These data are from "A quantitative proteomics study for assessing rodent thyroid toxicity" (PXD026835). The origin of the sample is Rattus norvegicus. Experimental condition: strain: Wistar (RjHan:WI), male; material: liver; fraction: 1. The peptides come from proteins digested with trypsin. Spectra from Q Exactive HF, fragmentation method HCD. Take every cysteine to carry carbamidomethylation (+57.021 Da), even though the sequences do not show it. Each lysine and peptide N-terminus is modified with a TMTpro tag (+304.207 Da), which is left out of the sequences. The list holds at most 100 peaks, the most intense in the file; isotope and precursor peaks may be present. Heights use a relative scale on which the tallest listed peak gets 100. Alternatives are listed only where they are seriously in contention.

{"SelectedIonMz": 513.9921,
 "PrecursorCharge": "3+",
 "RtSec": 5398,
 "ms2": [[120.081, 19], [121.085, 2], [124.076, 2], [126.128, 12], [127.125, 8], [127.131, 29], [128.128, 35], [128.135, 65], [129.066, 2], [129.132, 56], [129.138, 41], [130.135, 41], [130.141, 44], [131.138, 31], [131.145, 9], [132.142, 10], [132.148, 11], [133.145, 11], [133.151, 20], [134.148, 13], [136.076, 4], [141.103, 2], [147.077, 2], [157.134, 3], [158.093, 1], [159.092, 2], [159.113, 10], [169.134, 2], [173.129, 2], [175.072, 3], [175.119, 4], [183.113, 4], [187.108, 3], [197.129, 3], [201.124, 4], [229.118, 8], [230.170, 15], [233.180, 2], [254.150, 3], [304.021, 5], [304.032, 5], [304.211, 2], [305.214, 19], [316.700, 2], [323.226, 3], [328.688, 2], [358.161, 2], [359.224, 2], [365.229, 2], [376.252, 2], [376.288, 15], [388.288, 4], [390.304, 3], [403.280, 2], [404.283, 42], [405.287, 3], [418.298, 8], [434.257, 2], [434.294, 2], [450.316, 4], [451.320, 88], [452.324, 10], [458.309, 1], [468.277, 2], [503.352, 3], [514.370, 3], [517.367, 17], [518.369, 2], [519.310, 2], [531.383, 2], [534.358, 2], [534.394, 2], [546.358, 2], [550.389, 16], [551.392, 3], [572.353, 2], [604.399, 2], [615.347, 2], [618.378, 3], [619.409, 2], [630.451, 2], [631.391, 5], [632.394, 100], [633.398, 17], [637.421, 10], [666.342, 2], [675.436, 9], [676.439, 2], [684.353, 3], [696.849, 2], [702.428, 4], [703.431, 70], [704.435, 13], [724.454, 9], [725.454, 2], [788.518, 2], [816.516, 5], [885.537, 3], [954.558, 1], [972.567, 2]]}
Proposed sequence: VLDALSSVK [99%]
Mods: only the fixed ones; Chemical formula: C57[13C]14H124N12[15N]4O20; Mass error: +1.0 ppm; Cleavages seen: 8 of 8; Taxon: Rattus norvegicus; Neutral mass: 1538.954 Da; Residues whose order the peaks leave open: none
Matched peaks: 451.320 = y1+, 550.389 = y2+, 637.421 = y3+, 724.454 = y4+, 404.283 = b1+, 517.367 = b2+, 632.394 = b3+, 703.431 = b4+, 816.516 = b5+, 434.294 = y1-NH3+, 619.409 = y3-H2O+, 885.537 = b6-H2O+, 972.567 = b7-H2O+, 376.288 = a1+, 604.399 = a3+, 675.436 = a4+, 788.518 = a5+, 147.077 = int. SS-CO, 159.113 = int. SV-CO, 173.129 = int. LS-CO, 175.072 = int. SS, 183.113 = int. LS-H2O, 187.108 = int. SV, 201.124 = int. LS, 229.118 = int. LD, 305.214 = cleaved tag, 126.128 = reporter, 127.125 = reporter, 127.131 = reporter, 128.128 = reporter, 128.135 = reporter, 129.132 = reporter, 129.138 = reporter, 130.135 = reporter, 130.141 = reporter, 131.138 = reporter, 131.145 = reporter, 132.142 = reporter, 132.148 = reporter, 133.145 = reporter, 133.151 = reporter, 134.148 = reporter, 405.287 = b1+ isotope, 452.324 = y1+ isotope, 518.369 = b2+ isotope, 551.392 = y2+ isotope, 633.398 = b3+ isotope, 676.439 = a4+ isotope, 704.435 = b4+ isotope, 725.454 = y4+ isotope